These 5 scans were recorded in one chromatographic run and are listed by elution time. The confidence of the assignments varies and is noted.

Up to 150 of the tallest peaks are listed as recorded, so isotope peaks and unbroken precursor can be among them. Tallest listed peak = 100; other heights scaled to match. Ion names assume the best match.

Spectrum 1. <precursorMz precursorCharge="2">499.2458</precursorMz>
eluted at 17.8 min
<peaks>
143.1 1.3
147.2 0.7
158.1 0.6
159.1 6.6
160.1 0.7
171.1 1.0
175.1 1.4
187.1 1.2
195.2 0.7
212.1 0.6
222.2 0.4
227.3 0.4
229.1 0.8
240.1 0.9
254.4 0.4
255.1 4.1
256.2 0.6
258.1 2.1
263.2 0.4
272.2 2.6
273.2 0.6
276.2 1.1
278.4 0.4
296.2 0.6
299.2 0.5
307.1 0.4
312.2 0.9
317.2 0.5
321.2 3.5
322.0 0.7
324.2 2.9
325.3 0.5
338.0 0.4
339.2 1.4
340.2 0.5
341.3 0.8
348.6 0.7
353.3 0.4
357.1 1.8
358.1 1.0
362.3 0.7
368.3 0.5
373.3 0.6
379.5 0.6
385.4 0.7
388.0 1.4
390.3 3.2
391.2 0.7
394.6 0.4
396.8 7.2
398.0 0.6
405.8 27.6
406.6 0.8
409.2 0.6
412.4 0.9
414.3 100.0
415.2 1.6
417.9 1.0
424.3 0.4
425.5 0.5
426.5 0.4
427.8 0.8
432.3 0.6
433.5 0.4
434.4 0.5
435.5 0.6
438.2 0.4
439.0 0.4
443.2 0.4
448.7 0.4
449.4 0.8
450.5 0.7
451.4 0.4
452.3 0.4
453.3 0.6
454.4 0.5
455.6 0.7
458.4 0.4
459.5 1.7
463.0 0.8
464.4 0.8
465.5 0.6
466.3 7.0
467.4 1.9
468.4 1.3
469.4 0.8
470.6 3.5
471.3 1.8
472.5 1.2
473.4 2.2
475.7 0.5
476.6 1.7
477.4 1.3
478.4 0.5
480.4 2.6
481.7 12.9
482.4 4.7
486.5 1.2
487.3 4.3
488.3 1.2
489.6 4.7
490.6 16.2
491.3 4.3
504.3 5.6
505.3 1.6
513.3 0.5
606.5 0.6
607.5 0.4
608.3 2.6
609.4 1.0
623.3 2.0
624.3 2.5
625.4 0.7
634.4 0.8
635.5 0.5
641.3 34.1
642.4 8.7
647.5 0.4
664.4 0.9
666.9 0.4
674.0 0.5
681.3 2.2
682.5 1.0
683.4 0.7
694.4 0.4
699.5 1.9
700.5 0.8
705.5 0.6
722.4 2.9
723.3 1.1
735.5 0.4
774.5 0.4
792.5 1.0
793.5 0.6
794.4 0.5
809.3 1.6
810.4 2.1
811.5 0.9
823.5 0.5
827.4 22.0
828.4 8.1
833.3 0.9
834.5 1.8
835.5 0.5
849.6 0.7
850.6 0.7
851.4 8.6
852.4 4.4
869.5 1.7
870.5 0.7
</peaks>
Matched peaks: 390.3 (y3), 504.3 (y4), 641.3 (y5), 321.2 (y5^2), 827.4 (y6), 414.3 (y6^2), 608.3 (b5), 722.4 (b6), 851.4 (b7), 258.1 (y2-H2O), 487.3 (y4-NH3), 624.3 (y5-NH3), 810.4 (y6-NH3), 466.3 (a4), 490.6 (p-H2O^2), 159.1 (W immonium), 391.2 (y3 isotope), 488.3 (y4-NH3 isotope), 505.3 (y4 isotope), 609.4 (b5 isotope), 625.4 (y5-NH3 isotope), 642.4 (y5 isotope), 723.3 (b6 isotope), 811.5 (y6-NH3 isotope), 828.4 (y6 isotope), 852.4 (b7 isotope)
Potential peptides:
1. GIWHNNEK 98%
PTMs: none; Calculated mass: 996.4777 Da; Order not fixed by the main ion series: G1-I2

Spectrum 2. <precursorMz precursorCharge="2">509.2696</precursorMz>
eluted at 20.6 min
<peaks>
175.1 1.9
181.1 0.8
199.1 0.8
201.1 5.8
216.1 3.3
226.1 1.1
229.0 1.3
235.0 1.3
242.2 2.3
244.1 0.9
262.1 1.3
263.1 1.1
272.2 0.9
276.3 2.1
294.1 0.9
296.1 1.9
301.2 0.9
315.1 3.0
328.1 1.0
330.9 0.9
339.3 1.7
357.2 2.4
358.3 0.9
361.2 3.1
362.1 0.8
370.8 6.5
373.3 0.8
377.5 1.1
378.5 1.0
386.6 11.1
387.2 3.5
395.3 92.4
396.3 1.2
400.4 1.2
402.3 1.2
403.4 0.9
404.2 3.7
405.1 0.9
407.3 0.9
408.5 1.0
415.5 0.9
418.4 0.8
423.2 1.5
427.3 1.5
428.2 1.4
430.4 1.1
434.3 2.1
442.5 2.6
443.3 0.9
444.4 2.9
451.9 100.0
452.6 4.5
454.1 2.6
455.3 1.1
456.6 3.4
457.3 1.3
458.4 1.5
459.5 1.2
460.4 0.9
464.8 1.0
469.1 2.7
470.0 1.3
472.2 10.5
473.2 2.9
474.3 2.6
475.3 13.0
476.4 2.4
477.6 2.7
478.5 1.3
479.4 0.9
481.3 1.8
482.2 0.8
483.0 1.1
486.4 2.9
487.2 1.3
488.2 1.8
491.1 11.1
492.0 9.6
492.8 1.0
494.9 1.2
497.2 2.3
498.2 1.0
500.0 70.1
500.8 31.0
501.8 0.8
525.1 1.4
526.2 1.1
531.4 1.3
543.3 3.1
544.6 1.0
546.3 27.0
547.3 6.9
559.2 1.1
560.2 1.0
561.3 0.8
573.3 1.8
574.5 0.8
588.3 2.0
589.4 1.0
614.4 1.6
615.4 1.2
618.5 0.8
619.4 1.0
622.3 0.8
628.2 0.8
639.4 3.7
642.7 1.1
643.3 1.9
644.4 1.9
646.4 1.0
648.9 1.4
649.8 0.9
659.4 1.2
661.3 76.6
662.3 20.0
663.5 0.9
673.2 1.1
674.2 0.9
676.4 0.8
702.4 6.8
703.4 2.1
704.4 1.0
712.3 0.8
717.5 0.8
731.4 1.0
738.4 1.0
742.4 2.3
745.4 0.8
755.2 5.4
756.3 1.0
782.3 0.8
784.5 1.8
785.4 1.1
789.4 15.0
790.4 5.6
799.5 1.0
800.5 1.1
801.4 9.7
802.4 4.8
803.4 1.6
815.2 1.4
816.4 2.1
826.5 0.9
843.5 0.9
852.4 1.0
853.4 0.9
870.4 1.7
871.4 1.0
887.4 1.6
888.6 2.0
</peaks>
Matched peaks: 276.3 (y2), 404.2 (y3), 475.3 (y4), 546.3 (y5), 661.3 (y6), 789.4 (y7), 395.3 (y7^2), 451.9 (y8^2), 357.2 (b3), 472.2 (b4), 543.3 (b5), 742.4 (b7), 387.2 (y3-NH3), 454.1 (b4-H2O), 201.1 (a2), 500.0 (p-H2O^2), 405.1 (y3 isotope), 473.2 (b4 isotope), 476.4 (y4 isotope), 547.3 (y5 isotope), 662.3 (y6 isotope), 790.4 (y7 isotope)
Potential peptides:
1. DIKDAAQTR 98%
PTMs: none; Calculated mass: 1016.5251 Da; Order not fixed by the main ion series: T8-R9

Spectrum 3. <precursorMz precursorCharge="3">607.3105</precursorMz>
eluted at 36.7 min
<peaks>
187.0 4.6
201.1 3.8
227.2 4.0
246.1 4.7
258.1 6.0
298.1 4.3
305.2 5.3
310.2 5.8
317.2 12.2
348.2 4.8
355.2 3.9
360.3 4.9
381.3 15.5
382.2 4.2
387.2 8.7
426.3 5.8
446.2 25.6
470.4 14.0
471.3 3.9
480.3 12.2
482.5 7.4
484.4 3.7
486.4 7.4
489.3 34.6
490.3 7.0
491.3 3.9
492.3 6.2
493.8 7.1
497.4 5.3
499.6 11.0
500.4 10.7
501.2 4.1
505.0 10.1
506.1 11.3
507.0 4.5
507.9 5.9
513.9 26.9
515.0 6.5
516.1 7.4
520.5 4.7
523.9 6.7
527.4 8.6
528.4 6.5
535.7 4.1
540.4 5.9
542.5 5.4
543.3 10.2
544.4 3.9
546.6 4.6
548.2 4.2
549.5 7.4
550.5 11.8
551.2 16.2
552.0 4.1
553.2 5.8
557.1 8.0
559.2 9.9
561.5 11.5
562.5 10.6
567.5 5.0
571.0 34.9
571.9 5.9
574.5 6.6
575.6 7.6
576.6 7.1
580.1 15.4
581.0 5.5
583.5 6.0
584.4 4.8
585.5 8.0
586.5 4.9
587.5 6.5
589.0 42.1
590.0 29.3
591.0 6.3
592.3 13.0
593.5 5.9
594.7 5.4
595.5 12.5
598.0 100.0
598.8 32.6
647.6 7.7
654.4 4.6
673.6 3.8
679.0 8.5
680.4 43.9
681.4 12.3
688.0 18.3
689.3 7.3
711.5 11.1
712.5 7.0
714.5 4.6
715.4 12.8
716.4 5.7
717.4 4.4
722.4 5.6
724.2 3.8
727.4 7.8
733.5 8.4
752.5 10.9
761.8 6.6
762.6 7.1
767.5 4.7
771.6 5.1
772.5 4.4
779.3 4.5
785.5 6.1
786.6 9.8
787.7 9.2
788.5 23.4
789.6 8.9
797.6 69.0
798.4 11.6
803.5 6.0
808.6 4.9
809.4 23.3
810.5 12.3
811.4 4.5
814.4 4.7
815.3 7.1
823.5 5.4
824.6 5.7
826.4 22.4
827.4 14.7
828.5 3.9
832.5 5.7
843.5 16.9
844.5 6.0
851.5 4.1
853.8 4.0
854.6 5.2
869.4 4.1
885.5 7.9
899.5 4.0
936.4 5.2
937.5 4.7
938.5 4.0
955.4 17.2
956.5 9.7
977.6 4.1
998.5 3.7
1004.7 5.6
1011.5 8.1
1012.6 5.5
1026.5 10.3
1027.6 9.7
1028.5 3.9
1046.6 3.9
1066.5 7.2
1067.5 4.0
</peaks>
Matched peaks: 246.1 (y2), 317.2 (y3), 446.2 (y4), 680.4 (y6), 809.4 (y7), 977.6 (y9), 489.3 (y9^2), 733.5 (y14^2), 355.2 (b3), 426.3 (b4), 527.4 (b5), 843.5 (b8), 1011.5 (b10), 571.0 (b11^2), 688.0 (b13^2), 752.5 (b14^2), 592.3 (y5-NH3), 711.5 (b7-NH3), 679.0 (b13-H2O^2), 681.4 (y6 isotope), 810.5 (y7 isotope), 844.5 (b8 isotope), 1012.6 (b10 isotope)
Potential peptides:
1. KIIATSNDPAEAYEAAR 99%
PTMs: none; Calculated mass: 1818.9112 Da; Order not fixed by the main ion series: K1-I3, S6-D8, P9-A10, A12-Y13, A16-R17

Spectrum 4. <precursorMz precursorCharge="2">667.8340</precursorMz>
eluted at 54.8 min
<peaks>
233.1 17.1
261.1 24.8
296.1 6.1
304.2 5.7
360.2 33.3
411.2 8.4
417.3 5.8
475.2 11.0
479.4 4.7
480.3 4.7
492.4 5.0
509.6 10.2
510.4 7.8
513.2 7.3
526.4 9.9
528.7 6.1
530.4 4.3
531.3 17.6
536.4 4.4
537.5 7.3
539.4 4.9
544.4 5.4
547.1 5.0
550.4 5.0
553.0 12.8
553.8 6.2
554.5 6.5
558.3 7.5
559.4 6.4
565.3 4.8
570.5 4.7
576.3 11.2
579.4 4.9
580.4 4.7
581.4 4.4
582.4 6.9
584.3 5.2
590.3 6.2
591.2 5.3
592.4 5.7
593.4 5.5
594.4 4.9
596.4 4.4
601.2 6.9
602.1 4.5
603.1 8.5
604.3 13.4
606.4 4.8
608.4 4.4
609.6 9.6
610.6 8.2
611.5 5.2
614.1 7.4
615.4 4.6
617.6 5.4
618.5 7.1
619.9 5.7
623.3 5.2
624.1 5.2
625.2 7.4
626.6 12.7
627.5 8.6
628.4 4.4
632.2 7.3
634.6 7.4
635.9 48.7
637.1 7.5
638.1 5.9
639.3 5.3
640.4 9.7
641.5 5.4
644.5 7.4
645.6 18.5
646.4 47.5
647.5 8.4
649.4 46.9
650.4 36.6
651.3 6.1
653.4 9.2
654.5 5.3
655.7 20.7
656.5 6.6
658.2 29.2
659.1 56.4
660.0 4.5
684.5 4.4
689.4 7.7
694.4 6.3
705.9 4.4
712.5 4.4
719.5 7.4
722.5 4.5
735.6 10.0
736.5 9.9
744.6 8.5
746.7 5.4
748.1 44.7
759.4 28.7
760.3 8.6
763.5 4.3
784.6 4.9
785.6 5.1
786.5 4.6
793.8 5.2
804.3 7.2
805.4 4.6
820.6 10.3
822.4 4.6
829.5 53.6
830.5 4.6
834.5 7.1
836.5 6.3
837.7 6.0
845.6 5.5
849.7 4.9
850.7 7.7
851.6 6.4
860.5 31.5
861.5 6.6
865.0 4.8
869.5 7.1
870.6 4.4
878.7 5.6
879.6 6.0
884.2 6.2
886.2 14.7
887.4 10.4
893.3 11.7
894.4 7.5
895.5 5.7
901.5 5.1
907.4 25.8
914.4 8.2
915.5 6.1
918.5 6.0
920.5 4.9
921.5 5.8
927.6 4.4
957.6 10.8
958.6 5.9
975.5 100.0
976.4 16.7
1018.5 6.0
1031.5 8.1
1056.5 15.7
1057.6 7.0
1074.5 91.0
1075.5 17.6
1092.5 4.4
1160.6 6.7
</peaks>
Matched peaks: 304.2 (y2), 417.3 (y3), 531.3 (y4), 646.4 (y5), 759.4 (y6), 860.5 (y7), 975.5 (y8), 1074.5 (y9), 261.1 (b2), 360.2 (b3), 475.2 (b4), 576.3 (b5), 689.4 (b6), 804.3 (b7), 918.5 (b8), 1031.5 (b9), 1160.6 (b10), 1056.5 (y9-H2O), 558.3 (b5-H2O), 233.1 (a2), 659.1 (p-H2O^2), 647.5 (y5 isotope), 760.3 (y6 isotope), 805.4 (b7 isotope), 861.5 (y7 isotope), 976.4 (y8 isotope), 1075.5 (y9 isotope)
Potential peptides:
1. M[Oxidation]IVDTLDNLER 99%
PTMs: oxidation on M1; Calculated mass: 1333.6548 Da; Order not fixed by the main ion series: M1-I2

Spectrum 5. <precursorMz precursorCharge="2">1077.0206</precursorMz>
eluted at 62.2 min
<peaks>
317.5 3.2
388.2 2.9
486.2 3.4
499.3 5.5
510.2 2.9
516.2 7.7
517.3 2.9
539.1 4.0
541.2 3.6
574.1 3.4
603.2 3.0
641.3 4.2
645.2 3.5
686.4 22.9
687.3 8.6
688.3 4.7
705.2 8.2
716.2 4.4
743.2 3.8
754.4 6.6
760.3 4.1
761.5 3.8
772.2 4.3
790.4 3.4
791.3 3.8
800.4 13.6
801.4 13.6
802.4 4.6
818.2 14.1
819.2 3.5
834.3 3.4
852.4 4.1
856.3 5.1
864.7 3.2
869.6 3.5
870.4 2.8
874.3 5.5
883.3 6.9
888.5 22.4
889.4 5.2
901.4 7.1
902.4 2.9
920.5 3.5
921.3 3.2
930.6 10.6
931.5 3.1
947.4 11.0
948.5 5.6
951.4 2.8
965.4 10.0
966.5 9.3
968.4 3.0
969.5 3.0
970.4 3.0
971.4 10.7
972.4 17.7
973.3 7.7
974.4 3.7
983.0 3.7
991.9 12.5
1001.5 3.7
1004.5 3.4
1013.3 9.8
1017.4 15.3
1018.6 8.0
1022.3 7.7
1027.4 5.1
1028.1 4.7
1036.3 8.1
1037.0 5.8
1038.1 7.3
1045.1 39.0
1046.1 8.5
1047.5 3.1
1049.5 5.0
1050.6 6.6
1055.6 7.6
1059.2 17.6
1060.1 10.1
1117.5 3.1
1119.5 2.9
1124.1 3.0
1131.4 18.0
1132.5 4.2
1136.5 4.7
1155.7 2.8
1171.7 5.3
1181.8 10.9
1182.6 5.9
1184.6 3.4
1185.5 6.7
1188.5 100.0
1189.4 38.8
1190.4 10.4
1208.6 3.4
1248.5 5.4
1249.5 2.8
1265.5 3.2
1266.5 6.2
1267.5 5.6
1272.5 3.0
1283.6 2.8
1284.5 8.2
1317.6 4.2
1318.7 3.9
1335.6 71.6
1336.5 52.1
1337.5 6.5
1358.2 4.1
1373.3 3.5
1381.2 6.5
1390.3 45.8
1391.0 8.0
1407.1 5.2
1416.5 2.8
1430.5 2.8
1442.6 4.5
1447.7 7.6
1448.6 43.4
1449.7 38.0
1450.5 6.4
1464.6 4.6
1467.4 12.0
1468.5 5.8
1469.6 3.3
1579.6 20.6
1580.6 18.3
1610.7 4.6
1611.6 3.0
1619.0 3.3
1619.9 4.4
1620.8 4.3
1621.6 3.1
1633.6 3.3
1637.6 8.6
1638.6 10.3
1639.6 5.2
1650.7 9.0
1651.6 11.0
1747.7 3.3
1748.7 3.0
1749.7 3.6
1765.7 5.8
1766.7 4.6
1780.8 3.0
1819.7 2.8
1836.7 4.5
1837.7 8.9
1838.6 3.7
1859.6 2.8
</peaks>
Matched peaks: none made
Potential peptides: none found

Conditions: The proteins were cleaved with trypsin. Spectra were acquired by CID fragmentation; the instrument was LTQ Orbitrap Velos. Fragment m/z values are accurate only to about 0.5.